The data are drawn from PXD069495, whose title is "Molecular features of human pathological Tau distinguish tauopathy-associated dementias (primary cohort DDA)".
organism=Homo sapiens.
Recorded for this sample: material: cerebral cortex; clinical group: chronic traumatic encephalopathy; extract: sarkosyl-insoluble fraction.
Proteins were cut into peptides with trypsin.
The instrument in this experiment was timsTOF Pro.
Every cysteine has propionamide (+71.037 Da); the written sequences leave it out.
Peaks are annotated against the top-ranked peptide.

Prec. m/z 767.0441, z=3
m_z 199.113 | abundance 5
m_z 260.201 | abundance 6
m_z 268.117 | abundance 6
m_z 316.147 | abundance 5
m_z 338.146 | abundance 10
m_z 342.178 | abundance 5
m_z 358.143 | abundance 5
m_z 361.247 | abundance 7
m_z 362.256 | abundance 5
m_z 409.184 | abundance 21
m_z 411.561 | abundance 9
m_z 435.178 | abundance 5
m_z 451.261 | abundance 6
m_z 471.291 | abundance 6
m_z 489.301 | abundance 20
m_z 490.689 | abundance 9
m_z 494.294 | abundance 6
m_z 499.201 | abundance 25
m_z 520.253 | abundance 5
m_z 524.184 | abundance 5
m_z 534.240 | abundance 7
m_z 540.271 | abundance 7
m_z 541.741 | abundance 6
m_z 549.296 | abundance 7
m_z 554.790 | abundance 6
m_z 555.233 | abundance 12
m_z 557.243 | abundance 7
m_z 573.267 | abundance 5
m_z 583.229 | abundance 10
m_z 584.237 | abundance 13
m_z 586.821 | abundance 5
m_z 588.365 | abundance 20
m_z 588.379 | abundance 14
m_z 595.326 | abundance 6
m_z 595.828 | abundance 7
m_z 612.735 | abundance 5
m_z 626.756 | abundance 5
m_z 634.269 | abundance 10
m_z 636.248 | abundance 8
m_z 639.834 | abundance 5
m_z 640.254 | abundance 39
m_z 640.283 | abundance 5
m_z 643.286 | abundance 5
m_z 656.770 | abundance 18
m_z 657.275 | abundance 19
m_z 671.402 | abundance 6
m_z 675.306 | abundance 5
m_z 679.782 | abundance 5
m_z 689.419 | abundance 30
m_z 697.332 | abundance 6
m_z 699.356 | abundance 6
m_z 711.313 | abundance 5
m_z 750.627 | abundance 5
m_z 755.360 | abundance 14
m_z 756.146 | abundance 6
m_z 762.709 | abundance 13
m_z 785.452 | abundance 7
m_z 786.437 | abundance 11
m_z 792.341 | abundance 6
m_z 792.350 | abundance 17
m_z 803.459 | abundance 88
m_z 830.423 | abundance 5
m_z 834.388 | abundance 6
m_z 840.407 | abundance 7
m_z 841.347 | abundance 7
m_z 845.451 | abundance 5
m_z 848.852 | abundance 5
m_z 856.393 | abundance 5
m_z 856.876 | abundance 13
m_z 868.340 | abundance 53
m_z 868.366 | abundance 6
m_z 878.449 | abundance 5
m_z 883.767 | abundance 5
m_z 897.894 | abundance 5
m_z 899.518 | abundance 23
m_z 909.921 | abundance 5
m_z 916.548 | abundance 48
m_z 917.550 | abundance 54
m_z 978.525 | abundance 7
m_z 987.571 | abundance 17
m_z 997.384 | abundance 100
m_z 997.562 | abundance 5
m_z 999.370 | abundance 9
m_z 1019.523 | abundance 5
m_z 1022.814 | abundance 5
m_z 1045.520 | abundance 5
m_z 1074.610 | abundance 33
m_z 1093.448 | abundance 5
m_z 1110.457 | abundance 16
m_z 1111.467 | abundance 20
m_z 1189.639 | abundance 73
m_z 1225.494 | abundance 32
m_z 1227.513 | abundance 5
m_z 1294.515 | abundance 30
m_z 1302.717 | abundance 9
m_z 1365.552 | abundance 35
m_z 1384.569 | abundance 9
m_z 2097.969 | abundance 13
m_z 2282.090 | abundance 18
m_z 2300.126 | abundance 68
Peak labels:
ion	m/z
y2	260.201
internal-IDS	316.147
b3	338.146
internal-PME	358.143
y3	361.247
b4	409.184
y4-18	471.291
y4	489.301
y9^2	494.294
b9^2	499.201
a5	555.233
b5	583.229
y11-17^2	586.821
y5	588.365
y11^2	595.326
y11^2 isotope	595.828
b6	640.254
b12^2	656.770
b12^2 isotope	657.275
y6-18	671.402
y6	689.419
y7-18	785.452
y7-17	786.437
y7	803.459
y15^2	830.423
b8	868.340
y8-17	899.518
y8	916.548
y8 isotope	917.550
y9	987.571
b9	997.384
y10	1074.610
b10	1110.457
b10 isotope	1111.467
y11	1189.639
b11	1225.494
b12-18	1294.515
y12	1302.717
b13-18	1365.552
Peptide: AHEACGPMEIDSALNTVQTLK (99%)
Modifications: only the fixed ones; Elemental formula: C96H159N27O34S2; Calculated mass: 2298.0984 Da; Precursor mass error: +5.2 ppm; Share of listed intensity explained: 66%; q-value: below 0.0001; Source protein: Talin-2 (TLN2, Q9Y4G6); Residues: 1043-1063; Observed mass: 2298.110 Da